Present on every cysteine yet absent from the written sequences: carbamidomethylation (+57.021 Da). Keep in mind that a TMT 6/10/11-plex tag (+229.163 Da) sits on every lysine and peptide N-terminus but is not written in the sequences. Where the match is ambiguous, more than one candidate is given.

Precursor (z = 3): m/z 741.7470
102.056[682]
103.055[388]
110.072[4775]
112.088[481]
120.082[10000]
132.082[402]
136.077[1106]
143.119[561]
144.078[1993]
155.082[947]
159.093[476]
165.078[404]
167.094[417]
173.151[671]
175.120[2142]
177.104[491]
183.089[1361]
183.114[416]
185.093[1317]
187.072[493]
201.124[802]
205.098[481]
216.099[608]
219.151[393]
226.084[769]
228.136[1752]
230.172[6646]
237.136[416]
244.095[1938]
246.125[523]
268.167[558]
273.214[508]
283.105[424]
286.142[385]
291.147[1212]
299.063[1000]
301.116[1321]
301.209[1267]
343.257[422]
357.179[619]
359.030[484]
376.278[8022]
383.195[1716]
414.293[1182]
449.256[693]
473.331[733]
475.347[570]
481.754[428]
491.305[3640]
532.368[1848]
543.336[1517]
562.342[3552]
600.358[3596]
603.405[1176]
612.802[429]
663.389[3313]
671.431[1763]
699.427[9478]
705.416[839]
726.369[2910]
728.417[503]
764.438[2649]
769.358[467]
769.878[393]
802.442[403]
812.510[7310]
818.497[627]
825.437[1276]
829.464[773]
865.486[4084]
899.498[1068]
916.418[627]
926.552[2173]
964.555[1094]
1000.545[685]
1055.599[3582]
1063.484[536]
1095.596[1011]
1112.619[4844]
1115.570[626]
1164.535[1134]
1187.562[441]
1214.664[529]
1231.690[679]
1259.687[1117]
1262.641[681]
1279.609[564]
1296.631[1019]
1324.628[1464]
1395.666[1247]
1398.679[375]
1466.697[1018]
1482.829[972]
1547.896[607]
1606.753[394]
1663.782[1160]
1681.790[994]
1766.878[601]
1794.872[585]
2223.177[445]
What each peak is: immonium F at 120.08; b5 at 699.43; y1 at 376.28; b6 at 812.51; cleaved tag at 230.17; b9 at 1112.62; y6 at 865.49; y2 at 491.31; b4 at 600.36; b8 at 1055.60; y3 at 562.34; y4 at 663.39; y5 at 764.44; b7 at 926.55; int. NE at 244.10; a5 at 671.43; int. LN at 228.14; b3 at 543.34; int. NEG at 301.12; b1 at 301.21; b2 at 414.29; b10 at 1259.69; y7 at 964.56; b9-NH3 at 1095.60; int. VT at 201.12; int. NE-H2O at 226.08; immonium E at 102.06; a10 at 1231.69; int. LNE at 357.18; int. NE-CO at 216.10; a1 at 273.21; int. EG at 187.07; int. GF-CO at 177.10; int. GF at 205.10; int. NEG-H2O at 283.11; int. VT-H2O at 183.11; int. EGV at 286.14
Assignment: AIEGVLNEGFVTTTADK (confidence 0.99)
Modifications: only the fixed ones
Molecular formula: C93[13C]8H165N21[15N]2O32
Calculated monoisotopic mass: 2222.2200 Da
Explained intensity: 63%
Bonds covered: 16 of 16
Taxon: Cupriavidus necator

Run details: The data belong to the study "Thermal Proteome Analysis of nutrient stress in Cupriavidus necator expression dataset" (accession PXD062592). Derived from Cupriavidus necator H16. Sample conditions: strain: H16; material: cells. Cleavage enzyme: trypsin. The instrument was Q Exactive. Note that fragments of known charge are reported as if singly charged.